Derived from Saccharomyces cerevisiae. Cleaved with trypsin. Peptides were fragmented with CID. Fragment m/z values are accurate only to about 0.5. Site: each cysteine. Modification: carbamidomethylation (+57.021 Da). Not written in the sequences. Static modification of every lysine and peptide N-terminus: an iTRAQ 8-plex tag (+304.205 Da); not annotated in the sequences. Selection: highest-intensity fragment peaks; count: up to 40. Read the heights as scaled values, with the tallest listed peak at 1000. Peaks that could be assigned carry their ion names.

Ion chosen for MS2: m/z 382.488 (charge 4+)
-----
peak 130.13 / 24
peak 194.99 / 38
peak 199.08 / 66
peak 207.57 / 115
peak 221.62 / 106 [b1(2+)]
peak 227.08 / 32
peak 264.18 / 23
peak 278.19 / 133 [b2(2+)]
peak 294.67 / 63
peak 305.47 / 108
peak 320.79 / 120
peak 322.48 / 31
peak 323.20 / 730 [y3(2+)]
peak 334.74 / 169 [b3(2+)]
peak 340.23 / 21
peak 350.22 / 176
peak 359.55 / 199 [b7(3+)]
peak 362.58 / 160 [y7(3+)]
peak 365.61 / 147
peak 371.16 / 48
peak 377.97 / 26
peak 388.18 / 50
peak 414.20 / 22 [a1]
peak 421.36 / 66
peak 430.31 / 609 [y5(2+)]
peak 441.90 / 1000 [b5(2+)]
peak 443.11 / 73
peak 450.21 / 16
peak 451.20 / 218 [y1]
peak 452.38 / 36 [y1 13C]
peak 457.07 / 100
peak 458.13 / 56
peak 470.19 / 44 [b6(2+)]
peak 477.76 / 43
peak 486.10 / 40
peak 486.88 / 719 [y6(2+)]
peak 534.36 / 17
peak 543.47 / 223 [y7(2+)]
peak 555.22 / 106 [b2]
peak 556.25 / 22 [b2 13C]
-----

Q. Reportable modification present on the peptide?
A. No, none.

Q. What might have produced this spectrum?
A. HIIVDGHK (confident, 99%)